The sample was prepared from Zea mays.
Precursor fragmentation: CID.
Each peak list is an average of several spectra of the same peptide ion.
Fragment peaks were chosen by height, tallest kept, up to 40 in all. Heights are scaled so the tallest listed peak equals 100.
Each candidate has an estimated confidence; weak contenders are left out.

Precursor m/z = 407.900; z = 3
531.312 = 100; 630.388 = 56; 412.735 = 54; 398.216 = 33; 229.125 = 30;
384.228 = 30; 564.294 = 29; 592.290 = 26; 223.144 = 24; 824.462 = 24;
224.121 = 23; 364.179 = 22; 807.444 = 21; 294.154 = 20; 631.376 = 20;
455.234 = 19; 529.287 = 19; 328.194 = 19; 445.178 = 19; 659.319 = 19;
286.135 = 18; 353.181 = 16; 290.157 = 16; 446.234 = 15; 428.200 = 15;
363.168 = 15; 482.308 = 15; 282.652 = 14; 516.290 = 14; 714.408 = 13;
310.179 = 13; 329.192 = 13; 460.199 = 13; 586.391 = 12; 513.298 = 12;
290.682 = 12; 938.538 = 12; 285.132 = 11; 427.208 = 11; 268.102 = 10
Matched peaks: 531.312: y5; 630.388: y6; 384.228: y7^2+; 824.462: y8; 412.735: y8^2+; 285.132: b2; 398.216: b3; 455.234: b4; 592.290: b5; 229.125: y2-17; 328.194: y3-17; 513.298: y5-18; 807.444: y8-17; 529.287: y10-17^2+; 564.294: a5; 294.154: internal GHV
Peptide call: FHLGHVSVVAR
Confidence in the match: 99%
Modifications: none; Chemical formula: C56H88N18O13; Matched intensity: 57%; Backbone bonds with an ion: 5 of 10